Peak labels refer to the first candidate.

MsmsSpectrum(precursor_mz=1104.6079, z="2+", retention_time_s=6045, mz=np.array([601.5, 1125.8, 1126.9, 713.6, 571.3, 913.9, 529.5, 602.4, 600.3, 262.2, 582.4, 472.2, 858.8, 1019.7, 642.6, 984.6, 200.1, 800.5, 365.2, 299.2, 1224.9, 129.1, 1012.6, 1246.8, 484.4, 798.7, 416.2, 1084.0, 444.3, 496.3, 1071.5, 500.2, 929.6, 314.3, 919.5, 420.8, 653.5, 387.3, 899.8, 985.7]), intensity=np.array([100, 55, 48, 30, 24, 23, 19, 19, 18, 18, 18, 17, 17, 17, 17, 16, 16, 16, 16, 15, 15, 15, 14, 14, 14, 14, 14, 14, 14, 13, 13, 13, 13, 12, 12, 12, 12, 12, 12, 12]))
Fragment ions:
y2	262.2
y5	601.5
y8	858.8
y9	929.6
y11	1125.8
y12	1224.9
b4	387.3
b6	571.3
b7	642.6
b8	713.6
b10	913.9
b11	984.6
y5 13C	602.4
b11 13C	985.7
y11 13C	1126.9
Best hit: MAALLAAAAEAVPVAGTVPLESR
How sure: 99%
Mods: none
Chemical formula: C97H166N26O30S
Error: +1.3 ppm
Bonds covered: 11 of 22
Neutral mass: 2207.201 Da
Stretches of unproven order: M1-L4, L5-A6, A9-E10, P13-V14, G16-V18, P19-E21, S22-R23

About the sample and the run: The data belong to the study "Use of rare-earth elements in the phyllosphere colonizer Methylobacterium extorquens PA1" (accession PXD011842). Origin (species): Methylorubrum extorquens PA1. The sample: strain: PA1; material: bacterial cells. Cleavage enzyme: trypsin. Fragmentation: HCD; instrument: Orbitrap Fusion. Low-resolution MS/MS; allow 0.5 m/z on fragment masses.